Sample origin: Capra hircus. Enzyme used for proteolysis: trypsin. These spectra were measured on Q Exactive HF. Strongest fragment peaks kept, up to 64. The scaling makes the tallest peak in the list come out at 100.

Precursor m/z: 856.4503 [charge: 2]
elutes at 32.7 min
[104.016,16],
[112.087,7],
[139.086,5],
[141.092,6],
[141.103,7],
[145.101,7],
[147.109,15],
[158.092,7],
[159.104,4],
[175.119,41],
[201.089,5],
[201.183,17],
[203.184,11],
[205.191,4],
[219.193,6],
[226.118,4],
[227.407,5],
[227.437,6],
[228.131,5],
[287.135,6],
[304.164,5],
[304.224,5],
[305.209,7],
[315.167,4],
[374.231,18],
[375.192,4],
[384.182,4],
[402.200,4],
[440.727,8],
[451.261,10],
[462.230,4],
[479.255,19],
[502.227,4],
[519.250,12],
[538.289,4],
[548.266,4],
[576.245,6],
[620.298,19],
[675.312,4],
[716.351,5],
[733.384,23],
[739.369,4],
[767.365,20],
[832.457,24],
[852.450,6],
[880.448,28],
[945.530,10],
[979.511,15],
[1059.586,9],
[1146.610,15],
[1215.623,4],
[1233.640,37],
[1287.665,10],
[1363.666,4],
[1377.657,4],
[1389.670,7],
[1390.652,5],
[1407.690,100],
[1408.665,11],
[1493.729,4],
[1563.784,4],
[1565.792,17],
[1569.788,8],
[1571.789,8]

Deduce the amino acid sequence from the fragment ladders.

Precursor m/z = 856.4503, charge = 2+, neutral mass = 1710.886 Da.

y series, reading in from the C-terminus, initial value water plus a proton (19.018):
y1 175.119: +156.101 = R
y2 304.164: +129.045 = E
y3 375.192: +71.028 = A
y4 462.230: +87.038 = S
y5 519.250: +57.020 = G
y6 620.298: +101.048 = T
y7 733.384: +113.086 = L/I
y8 832.457: +99.073 = V
y9 945.530: +113.073 = L/I
y10 1059.586: +114.056 = N
y11 1146.610: +87.024 = S
y12 1233.640: +87.030 = S
Delta mass, final y ion to intact peptide (MH+): 478.25 = tentatively S + S, after taking off the terminal +304.21

The b series goes from the N-terminus, and its starting value is a proton (1.007):
b? 479.255: +478.248 = a gap, not read here
b? 767.365: +288.110 = a gap, not read here
b? 880.448: +113.083 = L/I
b? 979.511: +99.063 = V

The steps fix <478.248>SSNLVLTGSAER, where a mass stands for residues that they leave open. Leu and Ile weigh the same, so both are written L.

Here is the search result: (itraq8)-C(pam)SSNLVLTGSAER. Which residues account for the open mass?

Gap 478.248 -> (itraq8)-C(pam) (478.252)
Peptide mass: 1710.888 Da (calculated).

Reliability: 90%
What each peak is:
* 112.087 = Imm-R-NH3
* 158.092 = y1-NH3
* 175.119 = y1
* 287.135 = y2-NH3
* 304.164 = y2
* 305.209 = tag ion
* 315.167 = int SNL
* 375.192 = y3
* 402.200 = int SSNL
* 451.261 = a1
* 462.230 = y4
* 479.255 = b1
* 502.227 = y5-NH3
* 519.250 = y5
* 538.289 = a2
* 620.298 = y6
* 716.351 = y7-NH3
* 733.384 = y7
* 739.369 = a4
* 767.365 = b4
* 832.457 = y8
* 852.450 = a5
* 880.448 = b5
* 945.530 = y9
* 979.511 = b6
* 1059.586 = y10
* 1146.610 = y11
* 1215.623 = y12-H2O
* 1233.640 = y12